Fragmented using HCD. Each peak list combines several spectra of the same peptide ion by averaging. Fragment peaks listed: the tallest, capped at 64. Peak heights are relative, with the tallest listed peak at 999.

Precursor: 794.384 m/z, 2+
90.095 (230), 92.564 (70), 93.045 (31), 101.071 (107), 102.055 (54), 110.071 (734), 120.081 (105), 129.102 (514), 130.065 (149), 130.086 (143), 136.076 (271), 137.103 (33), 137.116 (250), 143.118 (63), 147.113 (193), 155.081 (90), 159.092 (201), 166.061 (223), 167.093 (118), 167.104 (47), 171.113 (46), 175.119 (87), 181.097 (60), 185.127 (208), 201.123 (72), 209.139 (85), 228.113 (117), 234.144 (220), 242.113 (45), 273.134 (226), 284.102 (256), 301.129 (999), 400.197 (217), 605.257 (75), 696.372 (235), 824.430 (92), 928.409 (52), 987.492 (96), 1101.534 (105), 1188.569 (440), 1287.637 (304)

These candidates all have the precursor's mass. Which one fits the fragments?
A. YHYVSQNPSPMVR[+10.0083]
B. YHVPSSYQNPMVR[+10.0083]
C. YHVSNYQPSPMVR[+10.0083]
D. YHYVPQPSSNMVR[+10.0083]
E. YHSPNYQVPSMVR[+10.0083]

C.

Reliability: 99%
Peak assignments: 185.127 is y1, 696.372 is y6, 824.430 is y7, 987.492 is y8, 1101.534 is y9, 1188.569 is y10, 1287.637 is y11, 301.129 is b2, 400.197 is b3, 273.134 is a2, 101.071 is Q immonium, 110.071 is H immonium, 136.076 is Y immonium